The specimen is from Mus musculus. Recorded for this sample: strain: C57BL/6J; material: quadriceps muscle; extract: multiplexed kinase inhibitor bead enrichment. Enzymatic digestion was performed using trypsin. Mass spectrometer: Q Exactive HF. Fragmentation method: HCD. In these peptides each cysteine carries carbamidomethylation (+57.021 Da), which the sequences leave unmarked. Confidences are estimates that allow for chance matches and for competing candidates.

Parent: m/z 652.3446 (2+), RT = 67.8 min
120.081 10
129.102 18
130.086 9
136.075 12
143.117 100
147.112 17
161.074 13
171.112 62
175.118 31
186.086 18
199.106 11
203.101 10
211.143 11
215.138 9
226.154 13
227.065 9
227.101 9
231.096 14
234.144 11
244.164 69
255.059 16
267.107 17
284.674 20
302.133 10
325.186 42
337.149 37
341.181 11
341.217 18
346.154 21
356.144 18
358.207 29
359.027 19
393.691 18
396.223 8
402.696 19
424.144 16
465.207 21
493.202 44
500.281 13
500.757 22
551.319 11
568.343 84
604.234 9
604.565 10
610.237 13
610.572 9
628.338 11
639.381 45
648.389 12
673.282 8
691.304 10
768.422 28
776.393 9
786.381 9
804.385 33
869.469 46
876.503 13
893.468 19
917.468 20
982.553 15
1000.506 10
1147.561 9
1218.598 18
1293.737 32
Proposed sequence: ANNQDLTSLLSK
Match probability: 90%
Modified residues: none
Formula: C54H94N16O21
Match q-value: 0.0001
Protein's organism: Mus musculus
Neutral mass: 1302.675 Da
Order not fixed by the main ion series: A1-N2, N3-Q4, D5-L6, T7-L10
Assignments: y(1)-H2O+ (129.102), y(1)-NH3+ (130.086), y(1)+ (147.112), b(2)+ (186.086), y(2)+ (234.144), y(6)+ (648.389), y(8)+ (876.503)
Apparently also in the isolation window: VAPEEHPTLLTEAPLNPK, 3+, precursor 652.69. Ions: b(2)+ (171.112), y(2)+ (244.164), y(3)+ (358.207), y(5)+ (568.343), y(6)+ (639.381), y(7)+ (768.422), y(8)+ (869.469), y(9)+ (982.553), y(12)+ (1293.737)